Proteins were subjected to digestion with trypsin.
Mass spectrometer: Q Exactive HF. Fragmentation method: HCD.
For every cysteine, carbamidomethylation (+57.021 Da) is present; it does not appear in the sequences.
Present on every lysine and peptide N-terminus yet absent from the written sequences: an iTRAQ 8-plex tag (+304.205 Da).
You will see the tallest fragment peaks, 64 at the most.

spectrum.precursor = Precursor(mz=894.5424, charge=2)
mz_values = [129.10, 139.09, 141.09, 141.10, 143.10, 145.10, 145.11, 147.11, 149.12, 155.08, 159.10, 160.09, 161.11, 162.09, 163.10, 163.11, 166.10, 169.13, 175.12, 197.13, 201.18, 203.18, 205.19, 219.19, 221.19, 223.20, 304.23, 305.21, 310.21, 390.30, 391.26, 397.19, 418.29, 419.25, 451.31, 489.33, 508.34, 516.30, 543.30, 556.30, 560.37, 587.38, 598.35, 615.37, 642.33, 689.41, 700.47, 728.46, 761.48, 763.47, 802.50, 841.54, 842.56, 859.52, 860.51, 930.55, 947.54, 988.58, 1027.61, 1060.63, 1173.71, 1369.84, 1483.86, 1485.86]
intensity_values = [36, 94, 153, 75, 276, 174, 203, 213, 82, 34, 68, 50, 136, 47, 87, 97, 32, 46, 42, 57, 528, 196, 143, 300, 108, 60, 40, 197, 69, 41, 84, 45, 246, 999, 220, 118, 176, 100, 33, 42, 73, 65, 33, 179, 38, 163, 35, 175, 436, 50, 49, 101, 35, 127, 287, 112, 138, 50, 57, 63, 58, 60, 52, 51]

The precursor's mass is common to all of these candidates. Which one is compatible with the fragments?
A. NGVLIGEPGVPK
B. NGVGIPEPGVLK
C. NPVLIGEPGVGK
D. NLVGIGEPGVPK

Selected: C, NPVLIGEPGVGK.

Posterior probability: 0.99
Fragment matches: 305.21 is tag ion | 310.21 is int(PVL) | 391.26 is a1 | 419.25 is b1 | 451.31 is y1 | 508.34 is y2 | 516.30 is b2 | 587.38 is a3 | 598.35 is b3-NH3 | 615.37 is b3 | 728.46 is b4 | 761.48 is y5 | 841.54 is b5 | 947.54 is y7 | 1027.61 is b7 | 1060.63 is y8 | 1173.71 is y9 | 1369.84 is y11